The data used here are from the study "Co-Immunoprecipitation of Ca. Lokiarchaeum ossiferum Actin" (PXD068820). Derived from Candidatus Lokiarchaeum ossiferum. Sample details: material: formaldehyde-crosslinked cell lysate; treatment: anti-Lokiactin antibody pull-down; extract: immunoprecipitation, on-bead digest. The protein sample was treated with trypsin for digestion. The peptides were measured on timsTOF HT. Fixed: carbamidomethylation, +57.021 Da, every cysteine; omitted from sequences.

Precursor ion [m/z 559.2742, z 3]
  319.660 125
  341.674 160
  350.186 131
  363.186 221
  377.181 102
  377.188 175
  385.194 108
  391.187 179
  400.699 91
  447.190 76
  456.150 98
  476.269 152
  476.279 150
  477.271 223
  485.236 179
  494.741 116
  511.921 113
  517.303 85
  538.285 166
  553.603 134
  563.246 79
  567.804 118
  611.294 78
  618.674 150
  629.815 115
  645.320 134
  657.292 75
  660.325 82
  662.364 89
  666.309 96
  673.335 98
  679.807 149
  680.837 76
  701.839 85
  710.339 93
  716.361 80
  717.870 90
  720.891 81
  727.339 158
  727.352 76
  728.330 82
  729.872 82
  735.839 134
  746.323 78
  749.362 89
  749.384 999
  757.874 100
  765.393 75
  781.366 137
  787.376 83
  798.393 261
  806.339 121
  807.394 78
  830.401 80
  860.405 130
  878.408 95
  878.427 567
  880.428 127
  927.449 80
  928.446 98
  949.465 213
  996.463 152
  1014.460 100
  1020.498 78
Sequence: GFHTVNAAESWLDTK, probability 0.99
Modified residues: none
Chemical formula: C75H110N20O24
Calculated monoisotopic mass: 1674.8002 Da
Precursor error: +0.3 ppm
Intensity explained: 44%
Cleavages seen: 7 of 14
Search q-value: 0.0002
Taxon: Candidatus Lokiarchaeum
Measured neutral mass: 1674.801 Da
Explained peaks:
mz,ion
749.38,y6
878.43,y7
798.39,b8
363.19,y3
949.47,y8
391.19,b8-NH3^2
996.46,b10-H2O
476.27,y4
781.37,b8-NH3
553.60,prec-NH3^3
645.32,y5-NH3
860.41,y7-H2O
319.66,b6-H2O^2
1014.46,b10
710.34,b7-NH3
662.36,y5
927.45,b9
1020.50,y9
727.35,b7